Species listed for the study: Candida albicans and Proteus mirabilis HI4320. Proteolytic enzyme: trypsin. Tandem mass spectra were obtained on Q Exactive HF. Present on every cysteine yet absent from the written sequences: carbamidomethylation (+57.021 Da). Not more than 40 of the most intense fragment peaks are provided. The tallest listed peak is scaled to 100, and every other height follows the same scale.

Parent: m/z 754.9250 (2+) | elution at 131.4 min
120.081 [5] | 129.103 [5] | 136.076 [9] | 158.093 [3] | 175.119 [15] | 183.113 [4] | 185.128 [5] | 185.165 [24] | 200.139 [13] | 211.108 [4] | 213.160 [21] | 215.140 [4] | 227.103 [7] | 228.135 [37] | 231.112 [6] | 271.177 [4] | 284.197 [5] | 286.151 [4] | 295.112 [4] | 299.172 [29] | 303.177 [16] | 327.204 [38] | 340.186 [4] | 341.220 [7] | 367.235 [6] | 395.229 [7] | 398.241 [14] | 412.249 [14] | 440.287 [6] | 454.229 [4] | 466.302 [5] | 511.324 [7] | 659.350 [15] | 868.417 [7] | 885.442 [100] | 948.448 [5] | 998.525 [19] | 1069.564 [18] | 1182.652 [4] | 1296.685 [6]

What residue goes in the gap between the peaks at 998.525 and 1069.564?
The two peaks differ by 71.039; this matches alanine (A), residue mass 71.037.

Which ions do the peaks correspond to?
y1 = 175.119, y2 = 303.177, y5 = 659.350, y7 = 885.442, y8 = 998.525, y9 = 1069.564, y10 = 1182.652, y11 = 1296.685, b2 = 213.160, b3 = 327.204, b4 = 440.287, b5 = 511.324, y1-NH3 = 158.093, y2-NH3 = 286.151, y7-NH3 = 868.417, a2 = 185.165, int LA = 185.128, int IN-CO = 200.139, int PE = 227.103, int IN = 228.135, int NLA = 299.172, int IPE = 340.186, int INL = 341.220, int PELN = 454.229

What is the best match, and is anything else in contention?
VINLAIPELNEQR
Probability correct: 0.99

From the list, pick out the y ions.
y1, y2, y5, y7, y8, y9, y10 and y11.

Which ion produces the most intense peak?
The peak at m/z 885.442 is y7: the last 7 residues (PELNEQR), charge 1+.